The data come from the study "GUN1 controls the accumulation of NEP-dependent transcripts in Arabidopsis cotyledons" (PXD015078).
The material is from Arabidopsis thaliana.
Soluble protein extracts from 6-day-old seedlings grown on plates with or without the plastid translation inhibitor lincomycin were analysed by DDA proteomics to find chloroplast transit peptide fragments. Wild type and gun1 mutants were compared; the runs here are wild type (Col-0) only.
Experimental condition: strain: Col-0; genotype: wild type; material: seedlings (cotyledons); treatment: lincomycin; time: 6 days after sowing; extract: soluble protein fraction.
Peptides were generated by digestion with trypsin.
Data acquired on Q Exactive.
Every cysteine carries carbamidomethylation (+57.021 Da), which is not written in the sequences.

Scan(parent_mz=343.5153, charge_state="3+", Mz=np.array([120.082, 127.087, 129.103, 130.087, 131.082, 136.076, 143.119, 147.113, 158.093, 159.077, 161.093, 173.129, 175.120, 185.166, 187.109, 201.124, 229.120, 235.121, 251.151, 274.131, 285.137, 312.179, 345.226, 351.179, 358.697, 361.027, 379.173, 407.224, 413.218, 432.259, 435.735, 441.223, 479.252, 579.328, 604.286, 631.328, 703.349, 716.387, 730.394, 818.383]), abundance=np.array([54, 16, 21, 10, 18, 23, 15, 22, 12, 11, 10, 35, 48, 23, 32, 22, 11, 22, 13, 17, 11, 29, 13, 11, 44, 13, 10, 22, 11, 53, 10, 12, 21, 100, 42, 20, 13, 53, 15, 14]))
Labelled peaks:
y1 +R: 175.12
y3 +GL: 345.23
y4 +S: 432.26
y5 +F: 579.33
y6 +H: 716.39
y6++: 358.70
y7++ +P: 407.22
y8++ +G: 435.74
y9++ +S: 479.25
b2 +AS: 159.08
y1-NH3: 158.09
a2: 131.08
internal PH: 235.12
internal HF: 285.14
internal SGPH: 379.17
Imm-F: 120.08
Peptide: ASGPHFSGLR
How sure: very strong
PTMs: none | Formula: C45H69N15O13 | Precursor neutral mass: 1027.524 Da | Residues the ladder does not order: G8-L9